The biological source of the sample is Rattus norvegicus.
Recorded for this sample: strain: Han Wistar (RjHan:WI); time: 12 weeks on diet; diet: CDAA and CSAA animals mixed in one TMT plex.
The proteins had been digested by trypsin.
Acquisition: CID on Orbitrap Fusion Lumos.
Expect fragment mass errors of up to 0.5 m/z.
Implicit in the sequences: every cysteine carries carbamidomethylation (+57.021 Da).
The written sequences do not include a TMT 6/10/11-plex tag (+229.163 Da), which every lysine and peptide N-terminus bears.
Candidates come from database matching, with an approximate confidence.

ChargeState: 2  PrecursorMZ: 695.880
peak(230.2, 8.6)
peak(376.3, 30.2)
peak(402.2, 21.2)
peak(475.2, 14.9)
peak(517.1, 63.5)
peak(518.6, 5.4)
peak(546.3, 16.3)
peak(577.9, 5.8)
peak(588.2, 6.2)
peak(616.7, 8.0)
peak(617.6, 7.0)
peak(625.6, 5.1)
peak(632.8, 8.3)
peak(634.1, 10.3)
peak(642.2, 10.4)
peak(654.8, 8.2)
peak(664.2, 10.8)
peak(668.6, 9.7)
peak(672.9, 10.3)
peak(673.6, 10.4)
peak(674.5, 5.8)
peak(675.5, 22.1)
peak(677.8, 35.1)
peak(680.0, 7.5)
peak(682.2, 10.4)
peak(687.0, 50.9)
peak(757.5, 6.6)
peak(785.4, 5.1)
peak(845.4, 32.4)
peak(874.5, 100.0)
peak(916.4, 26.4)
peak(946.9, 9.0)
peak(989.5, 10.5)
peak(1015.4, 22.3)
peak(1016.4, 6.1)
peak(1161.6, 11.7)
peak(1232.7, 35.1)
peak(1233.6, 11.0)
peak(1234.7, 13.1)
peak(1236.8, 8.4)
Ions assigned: 376.3 (y1), 402.2 (b2), 475.2 (y2), 517.1 (b3), 546.3 (y3), 588.2 (b4), 675.5 (y4), 687.0 (prec-H2O++), 785.4 (y5-H2O), 845.4 (b6), 874.5 (y6), 916.4 (b7), 989.5 (y7), 1015.4 (b8), 1016.4 (b8 M+1)
Interpretation: GDDAQEAVK
Certainty: firm
Modified residues: only the fixed ones | Matched intensity: 61% | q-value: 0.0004 | Protein: 2-Hydroxyacid oxidase 1 (Hao1, B0BNF9) | Residues: 241-249 | Taxon: Rattus norvegicus | Measured neutral mass: 1389.745 Da | Residues the ladder does not order: G1-D2